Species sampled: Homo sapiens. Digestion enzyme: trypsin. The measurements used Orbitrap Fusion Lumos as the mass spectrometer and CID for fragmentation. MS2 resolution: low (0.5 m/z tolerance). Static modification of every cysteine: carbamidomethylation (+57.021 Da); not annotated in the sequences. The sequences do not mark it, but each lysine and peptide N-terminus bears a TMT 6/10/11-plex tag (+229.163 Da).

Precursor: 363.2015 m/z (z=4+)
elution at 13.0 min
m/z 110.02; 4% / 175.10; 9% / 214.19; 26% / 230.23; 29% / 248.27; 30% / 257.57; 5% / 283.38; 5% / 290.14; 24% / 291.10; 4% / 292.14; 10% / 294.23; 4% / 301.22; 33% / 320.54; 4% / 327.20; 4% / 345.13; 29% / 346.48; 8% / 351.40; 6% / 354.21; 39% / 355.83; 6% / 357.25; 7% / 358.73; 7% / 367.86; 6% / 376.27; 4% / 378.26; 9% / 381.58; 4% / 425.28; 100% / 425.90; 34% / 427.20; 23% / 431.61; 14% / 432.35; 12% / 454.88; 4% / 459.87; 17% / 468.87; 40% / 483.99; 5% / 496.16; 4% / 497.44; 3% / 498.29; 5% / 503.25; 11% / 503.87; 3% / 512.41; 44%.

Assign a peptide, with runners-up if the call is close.
KFDSSHDR
Estimated confidence: high

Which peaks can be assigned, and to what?
425.28: b3++
512.41: b5++
468.87: b4++
301.22: y5++
214.19: y3++
290.14: y2+
427.20: y3+
459.87: b4-H2O++
432.35: y7++
503.25: b5-H2O++
292.14: y5-H2O++
175.10: y1+
110.02: imm(H)

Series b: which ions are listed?
b3, b4 and b5.

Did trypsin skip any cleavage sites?
Yes, 1; the enzyme did not cut after K1.

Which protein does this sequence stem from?
Peptidyl-prolyl cis-trans isomerase FKBP5 (FKBP5, Q13451), residues 66 to 73.

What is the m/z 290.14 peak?
m/z 290.14 is identified as y2+, representing the last 2 residues (DR), charge 1+.